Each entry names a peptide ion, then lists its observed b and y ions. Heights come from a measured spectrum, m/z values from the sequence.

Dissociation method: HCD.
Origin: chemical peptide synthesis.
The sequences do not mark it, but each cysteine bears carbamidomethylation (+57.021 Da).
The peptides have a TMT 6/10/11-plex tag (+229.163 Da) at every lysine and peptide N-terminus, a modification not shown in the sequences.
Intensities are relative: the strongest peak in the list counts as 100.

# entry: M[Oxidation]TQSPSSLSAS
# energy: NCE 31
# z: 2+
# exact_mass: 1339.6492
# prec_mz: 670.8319
|peak_mz|I(rel)|assignment|
|-----|-----|-----|
|106.050|4|y_1+|
|177.087|7|y_2+|
|264.119|6|y_3+|
|377.203|8|y_4+|
|478.253|6|b_2+|
|606.312|37|b_3+|
|648.320|4|y_7+|
|693.344|100|b_4+|
|877.429|26|b_6+|
|964.458|43|y_10+|
|1077.545|18|b_8+|
END

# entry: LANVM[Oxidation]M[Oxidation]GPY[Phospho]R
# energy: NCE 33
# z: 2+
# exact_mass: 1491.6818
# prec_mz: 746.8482
|peak_mz|I(rel)|assignment|
|-----|-----|-----|
|175.119|37|y_1+|
|343.254|100|b_1+|
|414.291|56|b_2+|
|418.149|1|y_2+|
|515.201|12|y_3+|
|528.334|42|b_3+|
|572.223|54|y_4+|
|627.403|50|b_4+|
|719.258|14|y_5+|
|774.438|22|b_5+|
|866.294|6|y_6+|
|921.474|9|b_6+|
|965.362|3|y_7+|
|978.495|8|b_7+|
|1079.405|6|y_8+|
|1150.442|10|y_9+|
|1318.577|4|b_9+|
END

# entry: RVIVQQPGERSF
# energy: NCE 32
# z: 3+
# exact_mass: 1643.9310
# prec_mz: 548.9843
|peak_mz|I(rel)|assignment|
|-----|-----|-----|
|166.086|5|y_1+|
|193.639|3|b_1++|
|243.174|2|b_2++|
|253.118|4|y_2+|
|299.716|3|b_3++|
|346.672|19|y_6++|
|349.250|6|b_4++|
|386.271|1|b_1+|
|409.219|6|y_3+|
|413.279|25|b_5++|
|477.308|52|b_6++|
|525.835|2|b_7++|
|538.262|2|y_4+|
|554.345|10|b_8++|
|595.283|13|y_5+|
|598.424|4|b_3+|
|618.867|16|b_9++|
|692.336|100|y_6+|
|697.492|7|b_4+|
|820.395|17|y_7+|
|825.551|13|b_5+|
|948.453|7|y_8+|
|953.609|10|b_6+|
|1047.522|3|y_9+|
|1160.606|2|y_10+|
END

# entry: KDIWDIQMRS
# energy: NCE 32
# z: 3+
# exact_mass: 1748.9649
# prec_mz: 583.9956
|peak_mz|I(rel)|assignment|
|-----|-----|-----|
|106.050|2|y_1+|
|262.151|1|y_2+|
|294.218|7|b_1++|
|351.731|100|b_2++|
|393.191|2|y_3+|
|408.273|20|b_3++|
|501.313|7|b_4++|
|521.250|5|y_4+|
|558.826|96|b_5++|
|615.368|19|b_6++|
|634.334|37|y_5+|
|679.398|22|b_7++|
|744.918|4|b_8++|
|749.361|7|y_6+|
|935.440|12|y_7+|
|1048.524|17|y_8+|
|1163.551|2|y_9+|
END

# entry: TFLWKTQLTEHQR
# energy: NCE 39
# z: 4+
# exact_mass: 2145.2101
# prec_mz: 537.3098
|peak_mz|I(rel)|assignment|
|-----|-----|-----|
|175.119|23|y_1+|
|220.622|13|y_3++|
|303.178|13|y_2+|
|331.218|15|b_1+|
|335.667|6|y_5++|
|392.209|4|y_6++|
|440.236|45|y_3+|
|478.286|57|b_2+|
|567.857|100|b_5++|
|569.279|32|y_4+|
|591.370|55|b_3+|
|618.381|37|b_6++|
|670.327|60|y_5+|
|682.411|41|b_7++|
|685.391|11|y_9++|
|738.953|6|b_8++|
|777.450|4|b_4+|
|778.431|9|y_10++|
|783.411|32|y_6+|
|911.469|6|y_7+|
|986.556|2|b_12++|
|1012.517|5|y_8+|
END

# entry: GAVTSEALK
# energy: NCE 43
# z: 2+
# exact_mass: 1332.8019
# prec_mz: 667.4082
|peak_mz|I(rel)|assignment|
|-----|-----|-----|
|287.192|39|b_1+|
|358.229|100|b_2+|
|376.276|76|y_1+|
|457.297|62|b_3+|
|489.360|32|y_2+|
|558.345|38|b_4+|
|560.397|40|y_3+|
|645.377|30|b_5+|
|689.440|14|y_4+|
|774.419|72|b_6+|
|776.472|24|y_5+|
|845.457|51|b_7+|
|877.519|29|y_6+|
|958.541|16|b_8+|
|976.588|13|y_7+|
|1047.625|5|y_8+|
END

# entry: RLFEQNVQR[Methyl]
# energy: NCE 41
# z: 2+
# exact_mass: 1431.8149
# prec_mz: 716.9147
|peak_mz|I(rel)|assignment|
|-----|-----|-----|
|189.135|100|y_1+|
|317.193|7|y_2+|
|386.271|30|b_1+|
|388.237|11|b_4++|
|416.262|5|y_3+|
|452.266|22|b_5++|
|499.355|4|b_2+|
|509.288|62|b_6++|
|530.305|5|y_4+|
|558.822|12|b_7++|
|622.851|10|b_8++|
|646.424|4|b_3+|
|658.363|19|y_5+|
|775.466|18|b_4+|
|787.406|8|y_6+|
|903.525|11|b_5+|
|934.474|15|y_7+|
|1017.568|24|b_6+|
|1047.558|22|y_8+|
|1116.636|8|b_7+|
|1244.695|9|b_8+|
END

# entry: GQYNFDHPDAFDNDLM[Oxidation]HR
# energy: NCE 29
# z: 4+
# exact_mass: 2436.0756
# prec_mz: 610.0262
|peak_mz|I(rel)|assignment|
|-----|-----|-----|
|156.593|13|y_2++|
|175.119|49|y_1+|
|230.110|6|y_3++|
|286.652|25|y_4++|
|312.178|49|y_2+|
|344.166|14|y_5++|
|401.187|21|y_6++|
|415.250|37|b_2+|
|458.701|7|y_7++|
|459.213|53|y_3+|
|546.259|38|b_7++|
|572.297|38|y_4+|
|578.314|26|b_3+|
|652.299|47|b_9++|
|673.793|49|y_11++|
|687.324|26|y_5+|
|687.817|83|b_10++|
|692.357|35|b_4+|
|761.352|53|b_11++|
|801.367|16|y_6+|
|818.865|100|b_12++|
|839.425|8|b_5+|
|875.887|23|b_13++|
|916.394|9|y_7+|
|933.400|71|b_14++|
|954.452|96|b_6+|
|1091.511|45|b_7+|
END

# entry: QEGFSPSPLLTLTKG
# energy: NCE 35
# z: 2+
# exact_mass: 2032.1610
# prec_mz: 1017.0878
|peak_mz|I(rel)|assignment|
|-----|-----|-----|
|358.229|73|b_1+|
|433.297|47|y_2+|
|487.271|73|b_2+|
|534.345|65|y_3+|
|536.352|2|y_8++|
|544.293|46|b_3+|
|628.395|1|y_10++|
|647.429|42|y_4+|
|691.361|79|b_4+|
|748.477|55|y_5+|
|778.393|100|b_5+|
|861.561|27|y_6+|
|875.446|4|b_6+|
|962.478|43|b_7+|
|974.645|4|y_7+|
|979.572|23|b_14++|
|1059.531|2|b_8+|
|1071.698|47|y_8+|
|1158.729|9|y_9+|
|1172.615|21|b_9+|
|1255.782|56|y_10+|
|1285.699|18|b_10+|
|1342.814|28|y_11+|
|1386.747|10|b_11+|
|1489.883|5|y_12+|
|1499.831|7|b_12+|
|1546.904|15|y_13+|
|1600.878|5|b_13+|
|1675.947|9|y_14+|
END

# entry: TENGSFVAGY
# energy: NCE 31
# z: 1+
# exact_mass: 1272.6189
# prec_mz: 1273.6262
|peak_mz|I(rel)|assignment|
|-----|-----|-----|
|310.140|1|y_3+|
|331.218|14|b_1+|
|460.260|21|b_2+|
|574.303|19|b_3+|
|631.325|16|b_4+|
|718.357|54|b_5+|
|865.425|100|b_6+|
|964.494|82|b_7+|
|1035.531|48|b_8+|
|1092.552|17|b_9+|
END

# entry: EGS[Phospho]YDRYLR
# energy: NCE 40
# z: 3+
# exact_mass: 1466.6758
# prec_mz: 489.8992
|peak_mz|I(rel)|assignment|
|-----|-----|-----|
|175.119|100|y_1+|
|288.203|27|y_2+|
|304.187|82|y_4++|
|359.213|23|b_1+|
|361.701|6|y_5++|
|416.234|20|b_2+|
|443.233|10|y_6++|
|451.266|42|y_3+|
END

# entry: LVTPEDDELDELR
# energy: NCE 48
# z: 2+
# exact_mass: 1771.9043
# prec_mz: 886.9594
|peak_mz|I(rel)|assignment|
|-----|-----|-----|
|175.119|68|y_1+|
|288.203|56|y_2+|
|343.254|100|b_1+|
|417.246|37|y_3+|
|442.323|39|b_2+|
|532.273|4|y_4+|
|543.370|24|b_3+|
|645.357|7|y_5+|
|769.466|2|b_5+|
|774.399|10|y_6+|
|884.493|2|b_6+|
|889.426|5|y_7+|
|999.520|4|b_7+|
|1004.453|2|y_8+|
|1230.548|1|y_10+|
END